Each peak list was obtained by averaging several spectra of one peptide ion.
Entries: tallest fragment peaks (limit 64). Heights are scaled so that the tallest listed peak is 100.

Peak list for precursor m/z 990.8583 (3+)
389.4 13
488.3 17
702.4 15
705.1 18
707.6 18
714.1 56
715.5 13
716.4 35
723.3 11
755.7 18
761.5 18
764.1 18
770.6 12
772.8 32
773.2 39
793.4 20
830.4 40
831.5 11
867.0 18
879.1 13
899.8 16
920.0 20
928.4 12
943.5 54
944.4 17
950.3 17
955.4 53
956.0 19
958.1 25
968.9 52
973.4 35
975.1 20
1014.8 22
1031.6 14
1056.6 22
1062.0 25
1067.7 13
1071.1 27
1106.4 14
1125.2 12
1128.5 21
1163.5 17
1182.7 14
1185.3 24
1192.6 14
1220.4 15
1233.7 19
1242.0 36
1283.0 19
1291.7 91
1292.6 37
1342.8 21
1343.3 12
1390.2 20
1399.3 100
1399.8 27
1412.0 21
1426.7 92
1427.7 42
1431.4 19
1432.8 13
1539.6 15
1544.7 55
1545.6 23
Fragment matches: 488.3 [y(4)]; 702.4 [b(7)]; 714.1 [y(13)(2+)]; 715.5 [y(6)]; 716.4 [b(14)(2+)]; 761.5 [y(14)-18(2+)]; 770.6 [y(14)(2+)]; 773.2 [b(15)(2+)]; 830.4 [y(7)]; 831.5 [y(7) isotope]; 879.1 [b(17)(2+)]; 920.0 [y(17)(2+)]; 928.4 [b(9)]; 943.5 [y(8)]; 944.4 [y(8) isotope]; 958.1 [b(19)(2+)]; 1014.8 [b(20)(2+)]; 1056.6 [y(9)]; 1062.0 [b(21)-18(2+)]; 1071.1 [b(21)(2+)]; 1128.5 [b(22)(2+)]; 1242.0 [b(24)(2+)]; 1291.7 [b(25)(2+)]; 1390.2 [b(27)-17(2+) or b(27)-18(2+)]; 1426.7 [y(13)]; 1427.7 [y(13) isotope]; 1544.7 [b(15)]; 1545.6 [b(15) isotope]
Possible identities:
1) YGSLHGSILGM(+15.99)EAVLPDGTILDNLVTLR, probability 0.90
Formula: C131H216N34O42S
Intensity explained: 52%
Protein match: Putative D-lactate dehydrogenase C713.03, mitochondrial (SPBC713.03, Q9C1X2)
Taxon: Schizosaccharomyces pombe
Order not fixed by the main ion series: Y1-S7, G10-M11, E12-V14, P16-D17, G18-T19, N23-L24, T26-R28

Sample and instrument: Sample: Schizosaccharomyces pombe. Ion dissociation was performed by CID. Fragment masses are of low resolution, good to about 0.5 m/z.